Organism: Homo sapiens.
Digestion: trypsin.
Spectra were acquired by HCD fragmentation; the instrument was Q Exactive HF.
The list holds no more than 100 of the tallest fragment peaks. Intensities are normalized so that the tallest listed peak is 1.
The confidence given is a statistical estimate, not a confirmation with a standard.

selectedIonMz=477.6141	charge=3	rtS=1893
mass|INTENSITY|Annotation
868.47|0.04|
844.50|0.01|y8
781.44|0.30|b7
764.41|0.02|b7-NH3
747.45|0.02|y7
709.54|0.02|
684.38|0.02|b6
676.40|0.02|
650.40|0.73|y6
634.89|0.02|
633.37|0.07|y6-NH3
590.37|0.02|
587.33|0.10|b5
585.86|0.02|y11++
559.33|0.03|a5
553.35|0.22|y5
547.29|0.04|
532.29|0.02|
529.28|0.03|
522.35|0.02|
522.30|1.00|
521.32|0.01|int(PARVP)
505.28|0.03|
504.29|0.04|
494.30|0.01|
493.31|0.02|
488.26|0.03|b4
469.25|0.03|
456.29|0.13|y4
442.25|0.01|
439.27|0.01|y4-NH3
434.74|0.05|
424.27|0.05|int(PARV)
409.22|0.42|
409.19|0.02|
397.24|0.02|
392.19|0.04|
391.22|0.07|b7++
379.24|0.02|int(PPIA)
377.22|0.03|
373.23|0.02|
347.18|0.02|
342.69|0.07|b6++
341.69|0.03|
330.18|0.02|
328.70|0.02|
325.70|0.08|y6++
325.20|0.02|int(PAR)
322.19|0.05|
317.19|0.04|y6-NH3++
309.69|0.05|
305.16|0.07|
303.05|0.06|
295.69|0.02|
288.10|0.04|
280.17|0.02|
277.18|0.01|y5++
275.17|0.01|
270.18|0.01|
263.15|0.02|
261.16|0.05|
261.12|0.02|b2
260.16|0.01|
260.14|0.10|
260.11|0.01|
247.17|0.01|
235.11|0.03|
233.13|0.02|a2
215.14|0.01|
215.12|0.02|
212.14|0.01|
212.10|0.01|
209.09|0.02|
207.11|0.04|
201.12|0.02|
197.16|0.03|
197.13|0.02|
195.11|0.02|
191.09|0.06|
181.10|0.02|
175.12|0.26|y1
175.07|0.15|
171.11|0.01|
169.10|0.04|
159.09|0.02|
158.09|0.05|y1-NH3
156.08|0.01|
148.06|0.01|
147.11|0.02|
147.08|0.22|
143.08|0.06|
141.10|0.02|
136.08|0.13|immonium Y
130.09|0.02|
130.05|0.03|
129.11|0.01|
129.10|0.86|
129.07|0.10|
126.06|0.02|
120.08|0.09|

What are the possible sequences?
YPARVPPPPPIAR (near certain, 99%)

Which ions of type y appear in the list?
y1, y4, y5, y6, y7, y8 and y11.

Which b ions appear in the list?
b2, b4, b5, b6 and b7.

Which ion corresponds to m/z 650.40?
The ion observed at m/z 650.40 is y6. It represents the last 6 residues (PPPIAR), charge 1+.

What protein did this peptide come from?
Heterogeneous nuclear ribonucleoproteins C1/C2 (HNRNPC, P07910), residues 139 to 151.